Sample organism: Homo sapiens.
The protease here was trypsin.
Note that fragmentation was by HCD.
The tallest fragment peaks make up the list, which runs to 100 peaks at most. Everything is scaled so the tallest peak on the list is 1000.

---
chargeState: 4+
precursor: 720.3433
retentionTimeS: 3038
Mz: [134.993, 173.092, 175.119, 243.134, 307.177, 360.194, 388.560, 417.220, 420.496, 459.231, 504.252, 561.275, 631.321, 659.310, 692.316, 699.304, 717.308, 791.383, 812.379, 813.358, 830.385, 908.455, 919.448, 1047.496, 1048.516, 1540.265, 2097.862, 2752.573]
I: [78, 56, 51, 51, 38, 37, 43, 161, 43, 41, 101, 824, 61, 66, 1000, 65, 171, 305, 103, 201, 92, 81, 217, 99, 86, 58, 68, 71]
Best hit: ATANTEEIIEGNSVDSSIQQVMGSGGQR (prob. 90%)
Mods: none | Share of listed intensity explained: 84% | Protein match: GA-binding protein subunit beta-2 (GABPB2, Q8TAK5) | Species: Homo sapiens | Precursor neutral mass: 2877.344 Da
What each peak is: 692.32 [y7]; 561.28 [y6]; 791.38 [y8]; 919.45 [y9]; 813.36 [b8-NH3]; 717.31 [b7]; 417.22 [y4]; 812.38 [b8-H2O]; 504.25 [y5]; 1047.50 [y10]; 830.39 [b8]; 659.31 [y13-NH3++]; 699.30 [b7-H2O]; 173.09 [b2]; 175.12 [y1]; 243.13 [internal EI]; 360.19 [y3]